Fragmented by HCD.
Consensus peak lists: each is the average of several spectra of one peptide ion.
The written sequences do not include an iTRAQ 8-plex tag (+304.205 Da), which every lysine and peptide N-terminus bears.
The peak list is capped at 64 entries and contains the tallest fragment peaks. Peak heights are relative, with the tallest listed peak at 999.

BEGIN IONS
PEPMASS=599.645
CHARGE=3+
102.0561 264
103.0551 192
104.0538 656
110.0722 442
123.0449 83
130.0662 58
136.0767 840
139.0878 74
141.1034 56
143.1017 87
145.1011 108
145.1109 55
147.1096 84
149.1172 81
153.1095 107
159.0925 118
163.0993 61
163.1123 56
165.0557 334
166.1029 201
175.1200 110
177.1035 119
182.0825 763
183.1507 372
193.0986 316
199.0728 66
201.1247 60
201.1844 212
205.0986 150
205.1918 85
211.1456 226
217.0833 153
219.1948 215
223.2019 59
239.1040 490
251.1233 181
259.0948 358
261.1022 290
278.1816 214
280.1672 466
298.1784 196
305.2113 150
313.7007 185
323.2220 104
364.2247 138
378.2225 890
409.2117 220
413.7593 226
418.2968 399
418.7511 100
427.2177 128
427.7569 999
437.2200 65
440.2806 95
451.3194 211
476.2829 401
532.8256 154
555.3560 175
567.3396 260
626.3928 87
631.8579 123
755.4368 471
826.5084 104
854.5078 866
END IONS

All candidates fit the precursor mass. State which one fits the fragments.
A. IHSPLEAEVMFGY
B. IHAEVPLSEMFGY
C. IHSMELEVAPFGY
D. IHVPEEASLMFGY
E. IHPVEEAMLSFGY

Option B.

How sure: secure
Ion assignments: immonium E 102.0561 | immonium M 104.0538 | immonium H 110.0722 | immonium Y 136.0767 | internal FG-CO 177.1035 | y1 182.0825 | internal PL-CO 183.1507 | internal SE-H2O 199.0728 | internal LS 201.1247 | internal FG 205.0986 | internal PL 211.1456 | internal SE 217.0833 | y2 239.1040 | b2(2+) 278.1816 | internal PLS-H2O 280.1672 | internal PLS 298.1784 | cleaved tag 305.2113 | b3(2+) 313.7007 | b4(2+) 378.2225 | b1 418.2968 | b5-H2O(2+) 418.7511 | internal PLSE 427.2177 | b5(2+) 427.7569 | internal HAEV 437.2200 | b6(2+) 476.2829 | b7(2+) 532.8256 | b2 555.3560 | b8-H2O(2+) 567.3396 | b3 626.3928 | b9-H2O(2+) 631.8579 | b4 755.4368 | a5 826.5084 | b5 854.5078